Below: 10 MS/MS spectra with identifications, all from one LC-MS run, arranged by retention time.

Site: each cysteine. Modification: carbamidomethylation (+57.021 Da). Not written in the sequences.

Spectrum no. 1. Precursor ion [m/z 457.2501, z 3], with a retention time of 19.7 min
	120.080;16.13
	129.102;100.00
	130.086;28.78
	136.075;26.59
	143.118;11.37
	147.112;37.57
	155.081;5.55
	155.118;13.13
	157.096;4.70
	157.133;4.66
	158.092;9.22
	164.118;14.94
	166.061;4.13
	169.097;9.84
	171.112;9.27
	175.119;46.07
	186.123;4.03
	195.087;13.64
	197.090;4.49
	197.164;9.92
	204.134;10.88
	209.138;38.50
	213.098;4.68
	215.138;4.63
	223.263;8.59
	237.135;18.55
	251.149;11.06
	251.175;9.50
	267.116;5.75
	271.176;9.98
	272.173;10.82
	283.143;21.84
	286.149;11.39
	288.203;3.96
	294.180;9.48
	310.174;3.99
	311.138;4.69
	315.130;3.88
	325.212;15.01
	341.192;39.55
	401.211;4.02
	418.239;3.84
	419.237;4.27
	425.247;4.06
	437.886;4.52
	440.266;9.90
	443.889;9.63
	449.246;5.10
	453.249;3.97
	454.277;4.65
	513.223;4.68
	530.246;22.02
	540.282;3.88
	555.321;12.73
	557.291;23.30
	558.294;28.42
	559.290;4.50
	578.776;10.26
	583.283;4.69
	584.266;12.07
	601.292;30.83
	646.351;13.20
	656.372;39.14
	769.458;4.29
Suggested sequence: KSANEAITTLHGK, 0.99
PTMs: none
Elemental formula: C58H100N18O20
Monoisotopic mass: 1368.7361 Da
Protein's organism: Mus musculus
Peak labels: [(129.102, "y1-H2O"), (130.086, "y1-NH3"), (147.112, "y1"), (186.123, "y2-H2O"), (204.134, "y2"), (315.130, "int(ANE)"), (341.192, "y3"), (401.211, "b4"), (454.277, "y4"), (555.321, "y5"), (583.283, "b6-H2O"), (584.266, "b6-NH3"), (601.292, "b6"), (656.372, "y6"), (769.458, "y7")]

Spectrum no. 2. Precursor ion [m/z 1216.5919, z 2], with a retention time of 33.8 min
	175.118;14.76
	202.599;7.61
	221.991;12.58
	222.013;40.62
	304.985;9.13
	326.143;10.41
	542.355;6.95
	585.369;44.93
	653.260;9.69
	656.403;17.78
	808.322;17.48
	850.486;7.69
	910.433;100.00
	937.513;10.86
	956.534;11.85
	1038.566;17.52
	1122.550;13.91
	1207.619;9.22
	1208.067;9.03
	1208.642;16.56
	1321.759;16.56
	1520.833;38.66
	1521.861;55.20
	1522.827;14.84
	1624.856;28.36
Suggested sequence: STHSGSNHSTDIAVTSGHAPLLSR, 0.90
PTMs: none
Elemental formula: C100H162N34O37
Monoisotopic mass: 2431.1840 Da
Protein's organism: Mus musculus
Peak labels: [(175.118, "y1"), (326.143, "b3"), (585.369, "y5"), (653.260, "b7-H2O"), (656.403, "y6"), (808.322, "b8"), (850.486, "y8"), (937.513, "y9"), (1038.566, "y10"), (1122.550, "y22++"), (1208.067, "p-NH3++"), (1321.759, "y13"), (1624.856, "y16")]

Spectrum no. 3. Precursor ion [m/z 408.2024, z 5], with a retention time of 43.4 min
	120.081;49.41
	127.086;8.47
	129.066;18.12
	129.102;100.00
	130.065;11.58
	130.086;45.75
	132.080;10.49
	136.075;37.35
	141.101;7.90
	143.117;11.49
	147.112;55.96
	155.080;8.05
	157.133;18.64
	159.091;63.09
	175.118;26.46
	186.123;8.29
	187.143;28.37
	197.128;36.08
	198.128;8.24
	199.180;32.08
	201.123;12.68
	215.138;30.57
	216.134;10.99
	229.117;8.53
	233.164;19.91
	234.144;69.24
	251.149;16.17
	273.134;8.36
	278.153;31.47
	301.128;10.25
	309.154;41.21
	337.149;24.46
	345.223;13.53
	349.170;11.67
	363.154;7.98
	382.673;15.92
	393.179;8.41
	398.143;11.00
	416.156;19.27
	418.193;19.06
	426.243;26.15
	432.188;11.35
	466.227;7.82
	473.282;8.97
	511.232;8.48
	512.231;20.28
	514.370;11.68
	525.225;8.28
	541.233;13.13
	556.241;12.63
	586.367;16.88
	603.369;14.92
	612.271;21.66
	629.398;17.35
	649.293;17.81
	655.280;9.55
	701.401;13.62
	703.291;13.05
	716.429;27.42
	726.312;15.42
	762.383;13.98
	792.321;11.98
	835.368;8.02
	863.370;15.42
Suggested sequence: ILAGDRPDNHWLHYDSK, 0.90
PTMs: none
Elemental formula: C91H133N27O27
Monoisotopic mass: 2035.9864 Da
Protein's organism: Mus musculus
Peak labels: [(129.102, "y1-H2O"), (130.086, "y1-NH3"), (136.075, "imm. Y"), (147.112, "y1"), (159.091, "imm. W"), (199.180, "a2"), (216.134, "y2-H2O"), (234.144, "y2"), (349.170, "y3"), (416.156, "int(HYD)"), (512.231, "y4"), (649.293, "y5"), (762.383, "y6")]

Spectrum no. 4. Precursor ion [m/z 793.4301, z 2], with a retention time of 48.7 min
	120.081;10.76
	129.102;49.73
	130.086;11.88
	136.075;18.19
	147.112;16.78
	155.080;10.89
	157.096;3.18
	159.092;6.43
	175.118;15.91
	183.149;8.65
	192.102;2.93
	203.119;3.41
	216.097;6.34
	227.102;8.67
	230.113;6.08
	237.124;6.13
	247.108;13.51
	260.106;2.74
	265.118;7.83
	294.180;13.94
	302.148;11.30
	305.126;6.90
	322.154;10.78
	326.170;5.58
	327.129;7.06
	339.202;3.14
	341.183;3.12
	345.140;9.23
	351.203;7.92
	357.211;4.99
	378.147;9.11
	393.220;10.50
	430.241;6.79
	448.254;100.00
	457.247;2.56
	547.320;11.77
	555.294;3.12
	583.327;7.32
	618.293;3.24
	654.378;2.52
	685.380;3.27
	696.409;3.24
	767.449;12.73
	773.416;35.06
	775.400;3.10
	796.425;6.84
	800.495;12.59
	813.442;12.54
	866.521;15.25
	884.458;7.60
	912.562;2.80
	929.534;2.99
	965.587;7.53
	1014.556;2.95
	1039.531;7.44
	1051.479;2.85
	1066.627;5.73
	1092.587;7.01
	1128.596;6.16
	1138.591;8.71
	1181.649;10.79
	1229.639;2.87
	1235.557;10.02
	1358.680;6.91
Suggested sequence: KVETNLQPEVPGFK, 0.99
PTMs: none
Elemental formula: C72H116N18O22
Monoisotopic mass: 1584.8512 Da
Protein's organism: Mus musculus
Peak labels: [(120.081, "imm. F"), (129.102, "y1-H2O"), (130.086, "y1-NH3"), (147.112, "y1"), (155.080, "int(PG)"), (216.097, "int(TN)"), (227.102, "int(PE)"), (294.180, "y2"), (302.148, "int(PGF)"), (326.170, "int(PEV)"), (327.129, "int(ETN-H2O)"), (339.202, "b3-H2O"), (345.140, "int(ETN)"), (351.203, "y3"), (357.211, "b3"), (430.241, "y4-H2O"), (448.254, "y4"), (547.320, "y5"), (685.380, "b6"), (773.416, "y7"), (796.425, "b7-NH3"), (813.442, "b7"), (884.458, "y8-NH3"), (1014.556, "y9"), (1039.531, "b9"), (1128.596, "y10"), (1138.591, "b10"), (1229.639, "y11"), (1358.680, "y12")]

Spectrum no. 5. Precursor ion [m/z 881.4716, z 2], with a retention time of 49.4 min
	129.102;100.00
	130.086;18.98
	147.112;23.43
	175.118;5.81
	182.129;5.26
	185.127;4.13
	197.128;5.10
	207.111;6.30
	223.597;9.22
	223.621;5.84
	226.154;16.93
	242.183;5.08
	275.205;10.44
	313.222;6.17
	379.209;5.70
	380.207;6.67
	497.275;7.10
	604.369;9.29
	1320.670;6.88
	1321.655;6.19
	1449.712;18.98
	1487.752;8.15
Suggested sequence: KAIESMEQQLSELKK, 0.90
PTMs: none
Elemental formula: C75H132N20O26S
Monoisotopic mass: 1760.9342 Da
Protein's organism: Mus musculus
Peak labels: [(129.102, "y1-H2O"), (130.086, "y1-NH3"), (147.112, "y1"), (182.129, "b2-H2O"), (275.205, "y2"), (313.222, "b3"), (604.369, "y5"), (1320.670, "y11"), (1449.712, "y12"), (1487.752, "b13")]

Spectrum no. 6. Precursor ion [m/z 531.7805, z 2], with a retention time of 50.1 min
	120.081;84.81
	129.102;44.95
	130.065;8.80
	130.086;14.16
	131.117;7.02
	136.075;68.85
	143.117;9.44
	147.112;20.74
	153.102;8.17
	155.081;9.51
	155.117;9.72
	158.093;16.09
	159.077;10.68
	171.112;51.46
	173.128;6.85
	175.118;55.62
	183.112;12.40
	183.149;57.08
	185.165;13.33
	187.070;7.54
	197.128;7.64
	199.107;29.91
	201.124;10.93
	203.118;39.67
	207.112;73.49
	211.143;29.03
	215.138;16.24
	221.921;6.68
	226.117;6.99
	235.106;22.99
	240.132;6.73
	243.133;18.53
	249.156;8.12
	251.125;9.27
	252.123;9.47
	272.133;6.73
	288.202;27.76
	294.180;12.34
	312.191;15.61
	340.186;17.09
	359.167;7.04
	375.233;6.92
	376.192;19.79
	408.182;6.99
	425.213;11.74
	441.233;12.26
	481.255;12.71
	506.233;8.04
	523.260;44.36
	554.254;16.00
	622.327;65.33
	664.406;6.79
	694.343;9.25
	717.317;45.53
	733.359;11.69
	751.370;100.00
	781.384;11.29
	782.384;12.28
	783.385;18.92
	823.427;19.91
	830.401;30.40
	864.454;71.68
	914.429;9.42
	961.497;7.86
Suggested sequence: TPLEVFSNR, 0.99
PTMs: none
Elemental formula: C47H75N13O15
Monoisotopic mass: 1061.5506 Da
Protein's organism: Mus musculus
Peak labels: [(120.081, "imm. F"), (158.093, "y1-NH3"), (171.112, "a2"), (175.118, "y1"), (183.149, "int(PL-CO)"), (199.107, "b2"), (207.112, "int(FS-CO)"), (211.143, "int(PL)"), (215.138, "int(LE-CO)"), (235.106, "int(FS)"), (243.133, "int(LE)"), (272.133, "y2-NH3"), (294.180, "b3-H2O"), (312.191, "b3"), (340.186, "int(PLE)"), (359.167, "y3-NH3"), (376.192, "y3"), (441.233, "b4"), (481.255, "y8++"), (506.233, "y4-NH3"), (523.260, "y4"), (622.327, "y5"), (733.359, "y6-H2O"), (751.370, "y6"), (864.454, "y7")]

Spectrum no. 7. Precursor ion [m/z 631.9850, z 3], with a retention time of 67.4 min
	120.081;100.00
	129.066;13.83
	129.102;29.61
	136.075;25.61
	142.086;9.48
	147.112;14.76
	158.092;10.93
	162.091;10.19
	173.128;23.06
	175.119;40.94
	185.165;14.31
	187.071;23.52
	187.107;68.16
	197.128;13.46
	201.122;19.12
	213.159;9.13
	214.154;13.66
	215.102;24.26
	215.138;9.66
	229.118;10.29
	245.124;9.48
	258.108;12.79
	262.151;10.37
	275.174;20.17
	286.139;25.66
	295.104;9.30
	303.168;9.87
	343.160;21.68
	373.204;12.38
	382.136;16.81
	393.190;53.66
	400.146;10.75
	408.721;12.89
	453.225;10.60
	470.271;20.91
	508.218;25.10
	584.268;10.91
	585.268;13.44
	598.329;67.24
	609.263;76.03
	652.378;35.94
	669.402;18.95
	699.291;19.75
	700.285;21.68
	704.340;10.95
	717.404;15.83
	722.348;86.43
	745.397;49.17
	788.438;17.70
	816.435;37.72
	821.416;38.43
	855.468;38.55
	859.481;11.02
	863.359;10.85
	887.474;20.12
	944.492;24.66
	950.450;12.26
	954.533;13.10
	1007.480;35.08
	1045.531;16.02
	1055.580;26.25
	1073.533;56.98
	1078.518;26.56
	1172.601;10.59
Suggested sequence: RLAEQFAAGEVLTDMSR, 0.99
PTMs: none
Elemental formula: C80H132N24O27S
Monoisotopic mass: 1892.9414 Da
Protein's organism: Mus musculus
Peak labels: [(120.081, "imm. F"), (129.066, "int(AG)"), (158.092, "y1-NH3"), (175.119, "y1"), (185.165, "int(VL-CO)"), (187.071, "int(GE)"), (197.128, "int(LT-H2O)"), (201.122, "int(EV-CO)"), (213.159, "int(VL)"), (215.138, "int(LT)"), (229.118, "int(EV)"), (245.124, "y2-NH3"), (258.108, "int(EQ)"), (262.151, "y2"), (286.139, "int(GEV)"), (373.204, "b6++"), (393.190, "y3"), (408.721, "b7++"), (470.271, "b4"), (508.218, "y4"), (598.329, "b5"), (609.263, "y5"), (704.340, "y6-H2O"), (717.404, "a6"), (722.348, "y6"), (745.397, "b6"), (788.438, "a7"), (816.435, "b7"), (821.416, "y7"), (859.481, "a8"), (887.474, "b8"), (944.492, "b9"), (950.450, "y8"), (1007.480, "y9"), (1073.533, "b10"), (1078.518, "y10"), (1172.601, "b11")]

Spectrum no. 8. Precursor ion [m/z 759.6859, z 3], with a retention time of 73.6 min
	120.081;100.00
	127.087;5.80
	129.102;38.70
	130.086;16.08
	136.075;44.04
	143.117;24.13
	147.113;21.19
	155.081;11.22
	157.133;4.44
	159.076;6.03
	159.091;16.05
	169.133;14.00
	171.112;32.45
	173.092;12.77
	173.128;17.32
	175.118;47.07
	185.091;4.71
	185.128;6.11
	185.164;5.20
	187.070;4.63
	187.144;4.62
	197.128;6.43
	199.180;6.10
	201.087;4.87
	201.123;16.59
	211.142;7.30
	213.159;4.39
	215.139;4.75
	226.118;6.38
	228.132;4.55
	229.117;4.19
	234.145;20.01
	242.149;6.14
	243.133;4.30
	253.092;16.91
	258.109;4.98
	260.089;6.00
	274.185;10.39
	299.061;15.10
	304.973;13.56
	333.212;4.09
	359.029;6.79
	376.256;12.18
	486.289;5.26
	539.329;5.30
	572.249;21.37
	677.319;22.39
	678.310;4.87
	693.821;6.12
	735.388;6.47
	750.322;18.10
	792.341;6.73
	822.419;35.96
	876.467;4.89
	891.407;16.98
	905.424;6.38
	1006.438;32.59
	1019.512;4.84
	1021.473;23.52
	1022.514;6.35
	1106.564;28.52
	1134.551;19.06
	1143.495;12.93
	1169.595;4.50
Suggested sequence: GREMFEITGLHDVDQGWMR, 0.90
PTMs: none
Elemental formula: C98H149N29O30S2
Monoisotopic mass: 2276.0467 Da
Protein's organism: Mus musculus
Peak labels: [(120.081, "imm. F"), (159.091, "imm. W"), (175.118, "y1"), (572.249, "y9++"), (677.319, "y5"), (693.821, "b12++"), (750.322, "b6"), (792.341, "y6"), (891.407, "y7"), (1006.438, "y8"), (1021.473, "b9"), (1106.564, "a10"), (1134.551, "b10"), (1143.495, "y9")]
Apparently also in the isolation window: AVATEANNSTFFSISSSDLVSK (3+, m/z 759.04): y1 147.113, b2 171.112, y2 234.145, b3 242.149, y3 333.212, y7 735.388, y8 822.419, y11 1169.595

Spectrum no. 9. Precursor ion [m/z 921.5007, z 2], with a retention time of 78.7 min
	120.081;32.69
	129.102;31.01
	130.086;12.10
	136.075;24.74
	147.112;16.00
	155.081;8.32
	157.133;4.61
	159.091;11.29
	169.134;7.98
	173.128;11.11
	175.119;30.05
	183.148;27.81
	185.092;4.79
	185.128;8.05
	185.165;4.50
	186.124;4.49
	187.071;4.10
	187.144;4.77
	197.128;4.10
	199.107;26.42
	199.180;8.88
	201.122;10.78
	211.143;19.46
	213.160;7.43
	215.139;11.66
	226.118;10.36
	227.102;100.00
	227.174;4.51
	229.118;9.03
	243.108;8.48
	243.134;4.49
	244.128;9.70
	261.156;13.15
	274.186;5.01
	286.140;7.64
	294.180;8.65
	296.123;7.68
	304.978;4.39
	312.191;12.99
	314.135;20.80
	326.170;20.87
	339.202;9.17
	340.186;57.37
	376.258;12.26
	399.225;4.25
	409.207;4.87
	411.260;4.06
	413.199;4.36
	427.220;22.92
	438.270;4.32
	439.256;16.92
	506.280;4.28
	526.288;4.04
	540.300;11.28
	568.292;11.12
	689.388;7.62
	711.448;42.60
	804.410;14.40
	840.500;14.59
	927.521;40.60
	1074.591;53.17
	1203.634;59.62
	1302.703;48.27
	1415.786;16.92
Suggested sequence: LSPEIVEFSEPLQVVR, 0.99
PTMs: none
Elemental formula: C84H136N20O26
Monoisotopic mass: 1840.9935 Da
Protein's organism: Mus musculus
Peak labels: [(120.081, "imm. F"), (173.128, "a2"), (175.119, "y1"), (201.122, "b2"), (274.186, "y2"), (296.123, "int(SPE-H2O)"), (314.135, "int(SPE)"), (339.202, "int(PLQ)"), (340.186, "int(PEI)"), (399.225, "a4"), (409.207, "b4-H2O"), (427.220, "b4"), (438.270, "int(PLQV)"), (439.256, "int(PEIV)"), (540.300, "b5"), (568.292, "int(PEIVE)"), (711.448, "y6"), (927.521, "y8"), (1074.591, "y9"), (1203.634, "y10"), (1302.703, "y11"), (1415.786, "y12")]

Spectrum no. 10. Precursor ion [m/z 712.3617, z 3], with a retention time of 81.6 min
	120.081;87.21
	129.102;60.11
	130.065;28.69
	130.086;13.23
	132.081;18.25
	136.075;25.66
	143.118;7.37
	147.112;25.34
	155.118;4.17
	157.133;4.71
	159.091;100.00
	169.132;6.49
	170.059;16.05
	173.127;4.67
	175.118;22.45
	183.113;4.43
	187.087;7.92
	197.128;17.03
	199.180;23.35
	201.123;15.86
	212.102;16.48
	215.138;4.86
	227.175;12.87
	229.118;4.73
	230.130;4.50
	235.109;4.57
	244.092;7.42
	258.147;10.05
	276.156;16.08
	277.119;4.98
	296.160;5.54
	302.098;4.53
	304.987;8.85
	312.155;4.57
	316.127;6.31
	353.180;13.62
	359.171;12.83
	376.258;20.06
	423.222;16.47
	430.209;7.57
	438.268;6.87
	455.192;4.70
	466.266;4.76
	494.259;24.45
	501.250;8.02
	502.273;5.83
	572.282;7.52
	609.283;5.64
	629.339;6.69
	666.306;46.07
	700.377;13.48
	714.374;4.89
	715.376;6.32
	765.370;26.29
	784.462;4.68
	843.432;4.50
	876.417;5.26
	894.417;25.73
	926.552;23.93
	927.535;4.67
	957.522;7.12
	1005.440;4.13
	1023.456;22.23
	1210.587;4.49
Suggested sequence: ILKPNFAAAWEEVGDAFEK, 0.99
PTMs: none
Elemental formula: C100H147N23O29
Monoisotopic mass: 2134.0735 Da
Protein's organism: Mus musculus
Peak labels: [(120.081, "imm. F"), (129.102, "y1-H2O"), (130.086, "y1-NH3"), (147.112, "y1"), (159.091, "imm. W"), (169.132, "b3-H2O++"), (199.180, "a2"), (201.123, "int(EV-CO)"), (212.102, "int(PN)"), (227.175, "b2"), (229.118, "int(EV)"), (244.092, "int(GDA)"), (258.147, "y2-H2O"), (276.156, "y2"), (277.119, "int(FE)"), (316.127, "int(WE)"), (359.171, "int(PNF)"), (423.222, "y3"), (430.209, "int(PNFA)"), (494.259, "y4"), (572.282, "int(PNFAAA)"), (609.283, "y5"), (666.306, "y6"), (765.370, "y7"), (784.462, "b7"), (876.417, "y8-H2O"), (894.417, "y8"), (926.552, "b9"), (1005.440, "y9-H2O"), (1023.456, "y9")]

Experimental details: The sample comes from Mus musculus. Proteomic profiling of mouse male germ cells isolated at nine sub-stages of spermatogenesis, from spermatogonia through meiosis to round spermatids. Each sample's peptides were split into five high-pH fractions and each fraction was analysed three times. Sample details: material: male germ cells; fraction: fraction 3. Digested with trypsin. Note that the data were acquired on Q Exactive HF with HCD fragmentation.